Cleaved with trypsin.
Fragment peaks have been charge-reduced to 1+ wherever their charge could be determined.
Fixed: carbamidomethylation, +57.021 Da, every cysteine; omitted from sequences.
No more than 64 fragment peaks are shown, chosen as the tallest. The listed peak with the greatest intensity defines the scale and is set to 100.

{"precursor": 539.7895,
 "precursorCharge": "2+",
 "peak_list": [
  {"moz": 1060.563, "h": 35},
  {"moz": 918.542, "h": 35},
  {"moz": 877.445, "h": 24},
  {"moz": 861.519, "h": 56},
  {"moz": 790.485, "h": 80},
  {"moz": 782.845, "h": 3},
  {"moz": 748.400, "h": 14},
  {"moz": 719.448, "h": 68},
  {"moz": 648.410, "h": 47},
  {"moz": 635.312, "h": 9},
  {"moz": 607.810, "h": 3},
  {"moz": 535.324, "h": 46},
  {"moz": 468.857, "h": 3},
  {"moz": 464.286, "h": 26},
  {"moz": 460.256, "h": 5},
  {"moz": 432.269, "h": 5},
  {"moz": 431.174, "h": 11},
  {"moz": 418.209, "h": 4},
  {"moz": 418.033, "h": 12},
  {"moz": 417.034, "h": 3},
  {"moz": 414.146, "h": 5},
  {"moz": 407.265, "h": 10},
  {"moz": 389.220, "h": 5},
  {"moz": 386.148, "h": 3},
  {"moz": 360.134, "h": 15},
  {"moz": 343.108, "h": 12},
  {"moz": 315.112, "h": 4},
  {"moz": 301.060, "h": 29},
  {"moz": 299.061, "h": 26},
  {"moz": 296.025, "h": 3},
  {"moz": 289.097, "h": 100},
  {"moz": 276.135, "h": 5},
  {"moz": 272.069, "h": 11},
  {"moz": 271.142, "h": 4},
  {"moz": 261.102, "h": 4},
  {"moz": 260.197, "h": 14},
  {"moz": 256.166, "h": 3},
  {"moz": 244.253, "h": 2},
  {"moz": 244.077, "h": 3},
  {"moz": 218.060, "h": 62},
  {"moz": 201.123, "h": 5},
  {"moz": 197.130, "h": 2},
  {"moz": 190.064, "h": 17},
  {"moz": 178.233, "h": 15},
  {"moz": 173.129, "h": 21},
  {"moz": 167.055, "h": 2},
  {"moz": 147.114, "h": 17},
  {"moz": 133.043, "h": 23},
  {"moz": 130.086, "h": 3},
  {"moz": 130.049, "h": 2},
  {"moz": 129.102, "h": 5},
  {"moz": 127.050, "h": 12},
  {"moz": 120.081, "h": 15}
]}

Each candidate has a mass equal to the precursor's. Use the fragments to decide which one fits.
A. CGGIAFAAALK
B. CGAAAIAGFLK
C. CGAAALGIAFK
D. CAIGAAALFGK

Candidate B. For the b and y ions, the match counts are 5 for A, 14 for B, 11 for C and 4 for D.

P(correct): 99%
Ion assignments: 289.097: b3 | 790.485: y8 | 719.448: y7 | 218.060: b2 | 861.519: y9 | 648.410: y6 | 535.324: y5 | 918.542: y10 | 464.286: y4 | 133.043: a1 | 190.064: a2 | 147.114: y1 | 120.081: immonium F | 360.134: b4 | 260.197: y2 | 431.174: b5 | 407.265: y3 | 389.220: internal IAGF | 129.102: y1-H2O | 276.135: internal AGF | 271.142: internal GAAA | 261.102: a3 | 130.086: y1-NH3 | 256.166: internal AAI